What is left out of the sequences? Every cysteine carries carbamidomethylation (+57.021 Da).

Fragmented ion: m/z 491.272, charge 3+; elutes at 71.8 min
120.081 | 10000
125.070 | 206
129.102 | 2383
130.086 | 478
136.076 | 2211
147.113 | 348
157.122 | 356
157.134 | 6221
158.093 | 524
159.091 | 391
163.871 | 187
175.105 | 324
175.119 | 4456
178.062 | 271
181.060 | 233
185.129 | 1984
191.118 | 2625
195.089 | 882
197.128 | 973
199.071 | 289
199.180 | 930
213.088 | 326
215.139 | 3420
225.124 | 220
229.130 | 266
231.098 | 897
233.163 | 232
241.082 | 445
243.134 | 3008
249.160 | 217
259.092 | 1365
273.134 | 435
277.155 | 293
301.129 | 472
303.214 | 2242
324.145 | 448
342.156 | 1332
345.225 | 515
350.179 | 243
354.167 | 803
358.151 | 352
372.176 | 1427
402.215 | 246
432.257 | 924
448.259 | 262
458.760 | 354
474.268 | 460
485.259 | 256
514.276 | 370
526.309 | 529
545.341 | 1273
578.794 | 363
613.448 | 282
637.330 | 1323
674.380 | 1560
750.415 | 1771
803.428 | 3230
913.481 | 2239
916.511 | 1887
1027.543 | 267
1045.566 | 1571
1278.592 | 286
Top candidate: AIIEELEEIEKR [0.99]
Modifications: none
Molecular formula: C64H110N16O23
Monoisotopic mass: 1470.7930 Da
Bond coverage: 9 of 11
From protein: Immunity protein 53 (TDE_0561, Q73Q82)
Residues: 96-107
Order not shown by the fragments: A1-I2, I3-E4
Ion assignments:
| m/z | ion |
|---|---|
| 157.134 | a2 |
| 158.093 | y1-NH3 |
| 175.119 | y1 |
| 185.129 | b2 |
| 303.214 | y2 |
| 354.167 | IEE-H2O internal |
| 372.176 | IEE internal |
| 402.215 | y6²⁺ |
| 432.257 | y3 |
| 458.760 | y7²⁺ |
| 485.259 | IIEE internal |
| 514.276 | y8-H2O²⁺ |
| 545.341 | y4 |
| 578.794 | y9-H2O²⁺ |
| 674.380 | y5 |
| 803.428 | y6 |
| 916.511 | y7 |
| 1027.543 | y8-H2O |
| 1045.566 | y8 |

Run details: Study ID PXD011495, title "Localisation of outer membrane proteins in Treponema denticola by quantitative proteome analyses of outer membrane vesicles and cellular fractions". Source species: Treponema denticola ATCC 35405. Sample conditions: strain: ATCC 35405. The protease here was trypsin. Spectrometer: Q Exactive.